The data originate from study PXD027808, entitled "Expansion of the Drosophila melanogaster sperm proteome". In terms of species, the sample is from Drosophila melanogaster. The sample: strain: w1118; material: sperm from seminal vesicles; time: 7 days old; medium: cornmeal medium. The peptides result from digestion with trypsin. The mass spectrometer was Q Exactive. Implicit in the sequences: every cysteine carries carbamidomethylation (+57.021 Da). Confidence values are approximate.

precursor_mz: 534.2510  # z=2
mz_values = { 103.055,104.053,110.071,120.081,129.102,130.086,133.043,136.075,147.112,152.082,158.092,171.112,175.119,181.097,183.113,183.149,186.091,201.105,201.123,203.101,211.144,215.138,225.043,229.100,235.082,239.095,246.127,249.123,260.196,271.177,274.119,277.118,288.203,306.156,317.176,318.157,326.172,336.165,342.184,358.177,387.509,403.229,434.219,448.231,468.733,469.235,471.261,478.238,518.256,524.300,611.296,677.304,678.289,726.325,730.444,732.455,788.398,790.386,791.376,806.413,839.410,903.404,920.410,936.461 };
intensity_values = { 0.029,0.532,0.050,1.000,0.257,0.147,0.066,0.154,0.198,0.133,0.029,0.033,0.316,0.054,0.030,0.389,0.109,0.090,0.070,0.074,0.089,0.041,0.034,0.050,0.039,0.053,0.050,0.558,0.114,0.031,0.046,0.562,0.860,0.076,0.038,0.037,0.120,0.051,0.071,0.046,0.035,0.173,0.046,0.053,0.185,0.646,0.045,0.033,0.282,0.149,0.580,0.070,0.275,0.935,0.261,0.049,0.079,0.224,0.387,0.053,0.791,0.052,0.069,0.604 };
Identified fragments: y1 +R = 175.12, y2 +I = 288.20, y3 +C = 448.23, y4 +Y = 611.30, y4++ = 306.16, y5 +D = 726.33, y6 +L = 839.41, y7 +P = 936.46, y7++ = 468.73, b2 +MP = 229.10, b3 +L = 342.18, y1-NH3 = 158.09, y2-NH3 = 271.18, a2 = 201.11, internal PL-CO = 183.15, internal PL = 211.14, internal CI-CO = 246.13, internal CI = 274.12, internal PLD = 326.17, immonium M = 104.05, immonium C(cam) = 133.04, immonium Y = 136.08
Sequence: MPLDYCIR
Estimated confidence: 90%
PTMs: only the fixed ones | Elemental formula: C46H74N12O13S2 | Error: -6.1 ppm | Share of listed intensity explained: 48% | Cleavages seen: 7 of 7 | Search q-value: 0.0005 | Taxon: Drosophila melanogaster | Measured neutral mass: 1066.487 Da